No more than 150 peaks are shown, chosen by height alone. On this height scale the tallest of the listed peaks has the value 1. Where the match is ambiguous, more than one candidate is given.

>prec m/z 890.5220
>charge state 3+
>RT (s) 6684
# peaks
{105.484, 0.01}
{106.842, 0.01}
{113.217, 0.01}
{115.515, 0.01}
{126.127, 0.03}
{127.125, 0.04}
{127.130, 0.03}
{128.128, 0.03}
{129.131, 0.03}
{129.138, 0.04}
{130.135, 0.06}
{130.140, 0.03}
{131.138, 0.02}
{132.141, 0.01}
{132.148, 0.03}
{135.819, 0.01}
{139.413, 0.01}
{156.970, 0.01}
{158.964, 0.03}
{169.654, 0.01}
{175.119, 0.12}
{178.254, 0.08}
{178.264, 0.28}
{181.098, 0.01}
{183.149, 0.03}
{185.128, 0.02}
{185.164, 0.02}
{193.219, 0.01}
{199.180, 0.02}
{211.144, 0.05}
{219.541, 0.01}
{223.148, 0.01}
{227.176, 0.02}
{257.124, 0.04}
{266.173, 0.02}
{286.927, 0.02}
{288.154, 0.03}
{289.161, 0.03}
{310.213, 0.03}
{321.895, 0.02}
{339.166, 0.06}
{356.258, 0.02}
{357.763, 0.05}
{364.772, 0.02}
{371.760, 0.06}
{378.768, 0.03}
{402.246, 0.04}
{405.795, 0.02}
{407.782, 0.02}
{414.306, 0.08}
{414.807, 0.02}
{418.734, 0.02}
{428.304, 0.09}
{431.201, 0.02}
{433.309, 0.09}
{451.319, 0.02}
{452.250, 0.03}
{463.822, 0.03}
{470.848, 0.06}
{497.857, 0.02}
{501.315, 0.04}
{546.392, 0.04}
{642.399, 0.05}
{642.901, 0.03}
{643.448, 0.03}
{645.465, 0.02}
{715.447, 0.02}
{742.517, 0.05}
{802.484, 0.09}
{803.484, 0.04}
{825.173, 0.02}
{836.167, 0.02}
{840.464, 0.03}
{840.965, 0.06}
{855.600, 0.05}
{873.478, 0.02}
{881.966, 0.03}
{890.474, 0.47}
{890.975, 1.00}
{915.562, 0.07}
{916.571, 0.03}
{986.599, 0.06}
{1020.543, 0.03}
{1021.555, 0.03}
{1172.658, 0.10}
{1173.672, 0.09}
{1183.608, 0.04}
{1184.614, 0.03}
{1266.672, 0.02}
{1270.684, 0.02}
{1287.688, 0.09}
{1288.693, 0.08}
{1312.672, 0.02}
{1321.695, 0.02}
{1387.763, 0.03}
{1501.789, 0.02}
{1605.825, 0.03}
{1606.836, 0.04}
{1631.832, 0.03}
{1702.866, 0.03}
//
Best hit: (+304.21)-KPLVIIAEDVDGEALSTLVLNR, 0.80 / K(+304.21)PLVIIAEDVDGEALSTLVLNR, 0.20
From protein: 60 kDa heat shock protein, mitochondrial (Hspd1, P63038) | Residues: 269-290 | Precursor neutral mass: 2668.544 Da
Peaks accounted for (best match): reporter (126.127) | reporter (127.125) | reporter (127.130) | reporter (128.128) | reporter (129.131) | reporter (129.138) | reporter (130.135) | reporter (130.140) | reporter (131.138) | reporter (132.141) | reporter (132.148) | y1 (175.119) | int(PLV) (310.213) | b4^2+ (371.760) | y3 (402.246) | b5^2+ (428.304) | b1 (433.309) | y4 (501.315) | b9^2+ (642.399) | b9^2+ iso1 (642.901) | b3 (643.448) | y6 (715.447) | b4 (742.517) | y7 (802.484) | y7 iso1 (803.484) | b5 (855.600) | y8 (915.562) | y8 iso1 (916.571) | y9 (986.599) | y11 (1172.658) | y11 iso1 (1173.672) | y12 (1287.688) | y12 iso1 (1288.693) | y14 (1501.789)

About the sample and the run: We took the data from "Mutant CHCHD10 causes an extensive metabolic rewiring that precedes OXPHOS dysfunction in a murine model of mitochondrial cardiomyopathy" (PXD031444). The sample is from Mus musculus. Sample details: material: heart. The protein sample was treated with trypsin for digestion. The instrument in this experiment was Orbitrap Fusion Lumos; ions were fragmented by HCD.